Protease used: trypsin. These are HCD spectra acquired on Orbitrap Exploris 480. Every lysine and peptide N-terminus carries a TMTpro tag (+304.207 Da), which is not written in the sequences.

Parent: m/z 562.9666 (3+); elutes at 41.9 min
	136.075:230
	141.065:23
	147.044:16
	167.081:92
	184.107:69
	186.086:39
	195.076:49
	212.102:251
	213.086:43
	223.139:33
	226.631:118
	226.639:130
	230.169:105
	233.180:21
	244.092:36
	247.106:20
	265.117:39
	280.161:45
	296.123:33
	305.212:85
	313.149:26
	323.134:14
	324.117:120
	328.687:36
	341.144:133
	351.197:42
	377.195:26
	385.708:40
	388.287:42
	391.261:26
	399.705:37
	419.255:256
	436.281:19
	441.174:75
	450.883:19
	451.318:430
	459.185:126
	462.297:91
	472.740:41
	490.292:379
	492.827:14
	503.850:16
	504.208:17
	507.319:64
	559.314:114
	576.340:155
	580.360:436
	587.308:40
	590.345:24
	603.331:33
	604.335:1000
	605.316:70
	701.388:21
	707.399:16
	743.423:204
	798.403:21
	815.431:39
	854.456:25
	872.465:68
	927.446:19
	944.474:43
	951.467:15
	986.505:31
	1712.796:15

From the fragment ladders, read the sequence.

Precursor neutral mass is 1685.878 Da (m/z 562.9666, charge state 3+).

Take water plus a proton (19.018) as the start and read the y series from the C-terminus:
y1 451.318: +432.300 = K(+304.21)
y2 580.360: +129.042 = E
y3 743.423: +163.063 = Y
y4 872.465: +129.042 = E
y5 986.505: +114.040 = N
Step from the last y ion to MH+: 700.38 = residues left unassigned

b ions read from the N-terminal end; the starting point is a proton (1.007):
b1 419.255: +418.248 = N with the terminal +304.21
b2 490.292: +71.037 = A
b3 604.335: +114.043 = N
b4 701.388: +97.053 = P
b5 815.431: +114.043 = N
b6 944.474: +129.043 = E
From the last b ion to the whole peptide (MH+ - H2O): 724.40 = residues left unassigned

NANPNEYEK matches; calculated mass 1685.887 Da.

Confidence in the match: very high
Fragment matches: 136.075 is imm(Y); 184.107 is NP-CO internal; 186.086 is AN internal; 212.102 is NP internal; 244.092 is NE internal; 305.212 is whole tag; 323.134 is PNE-H2O internal; 341.144 is PNE internal; 391.261 is a1; 419.255 is b1; 451.318 is y1; 462.297 is a2; 490.292 is b2; 504.208 is PNEY internal; 576.340 is a3; 580.360 is y2; 587.308 is b3-NH3; 604.335 is b3; 701.388 is b4; 743.423 is y3; 798.403 is b5-NH3; 815.431 is b5; 854.456 is y4-H2O; 872.465 is y4; 927.446 is b6-NH3; 944.474 is b6; 986.505 is y5